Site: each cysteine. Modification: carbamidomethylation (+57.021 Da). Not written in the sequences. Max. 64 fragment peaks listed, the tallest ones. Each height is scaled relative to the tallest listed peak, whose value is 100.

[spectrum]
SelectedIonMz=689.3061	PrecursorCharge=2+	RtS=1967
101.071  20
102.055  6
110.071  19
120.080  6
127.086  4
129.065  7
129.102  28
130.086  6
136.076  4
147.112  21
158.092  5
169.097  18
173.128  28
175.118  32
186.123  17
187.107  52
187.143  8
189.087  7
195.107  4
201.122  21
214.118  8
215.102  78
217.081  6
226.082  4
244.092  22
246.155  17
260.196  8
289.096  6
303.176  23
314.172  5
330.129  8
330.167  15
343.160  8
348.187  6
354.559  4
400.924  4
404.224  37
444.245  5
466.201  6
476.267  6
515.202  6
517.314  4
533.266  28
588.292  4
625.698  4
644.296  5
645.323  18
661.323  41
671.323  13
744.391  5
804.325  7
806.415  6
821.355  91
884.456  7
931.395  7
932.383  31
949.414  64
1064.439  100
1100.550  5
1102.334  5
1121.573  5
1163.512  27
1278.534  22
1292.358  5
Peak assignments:
y1: 175.118
y2: 246.155
y3: 303.176
y4: 404.224
y5: 533.266
y6: 661.323
y7: 821.355
y8: 949.414
y9: 1064.439
y10: 1163.512
y11: 1278.534
b2: 215.102
b3: 314.172
y1-NH3: 158.092
y6-NH3: 644.296
y7-NH3: 804.325
y8-H2O: 931.395
y8-NH3: 932.383
y8-H2O^2: 466.201
a2: 187.107
internal GA: 129.065
internal DQ: 244.092
internal QC: 289.096
internal DVD: 330.129
internal VDQ: 343.160
imm(Q): 101.071
imm(E): 102.055
Ranked matches:
* VDVDQCQETGAR - very strong
Modifications: only the fixed ones; Monoisotopic mass: 1376.5990 Da; Error: -1.0 ppm; Share of listed intensity explained: 68%; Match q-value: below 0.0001; Observed mass: 1376.598 Da; Order not fixed by the main ion series: none

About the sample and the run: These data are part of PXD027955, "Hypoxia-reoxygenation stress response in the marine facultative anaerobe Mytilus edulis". The sample originates from Mytilus edulis. Recorded for this sample: material: digestive gland mitochondria; extract: phosphoprotein enrichment; treatment: hypoxia-reoxygenation (10 min anoxia, 15 min reoxygenation). Digestion protease: trypsin. The peptides were measured on Q Exactive.